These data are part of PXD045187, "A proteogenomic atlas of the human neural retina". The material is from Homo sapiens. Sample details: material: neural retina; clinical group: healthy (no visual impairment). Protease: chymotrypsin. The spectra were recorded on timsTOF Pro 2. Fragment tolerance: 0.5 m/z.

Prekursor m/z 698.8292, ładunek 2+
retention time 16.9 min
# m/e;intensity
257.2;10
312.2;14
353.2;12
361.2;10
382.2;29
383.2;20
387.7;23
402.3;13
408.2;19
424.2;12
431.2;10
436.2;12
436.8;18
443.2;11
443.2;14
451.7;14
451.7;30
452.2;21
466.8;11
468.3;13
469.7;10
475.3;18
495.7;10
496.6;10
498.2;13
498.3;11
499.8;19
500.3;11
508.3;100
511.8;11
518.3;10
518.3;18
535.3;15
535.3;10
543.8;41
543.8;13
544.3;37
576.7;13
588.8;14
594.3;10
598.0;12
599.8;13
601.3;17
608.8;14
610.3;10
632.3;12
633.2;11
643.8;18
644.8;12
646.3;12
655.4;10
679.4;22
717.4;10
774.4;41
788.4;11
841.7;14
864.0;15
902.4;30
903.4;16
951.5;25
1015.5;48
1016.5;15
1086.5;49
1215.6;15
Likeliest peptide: RDVM(+15.99)QQQLAEY [confident]
Elemental formula: C58H93N17O21S | Calculated mass: 1395.6453 Da | Mass error: -1.0 ppm | Source protein: Lamin-B2 (LMNB2, Q03252) | Measured neutral mass: 1395.644 Da | Termini: one end was not made by the enzyme | Order not fixed by the main ion series: R1-M4
Peak identities:
b3-H2O	353.2
y3	382.2
b4-H2O	500.3
b8^2	508.3
b4	518.3
b9^2	543.8
b5	646.3
b6	774.4
b7	902.4
b7 M+1	903.4
b8	1015.5
b8 M+1	1016.5
b9	1086.5
b10	1215.6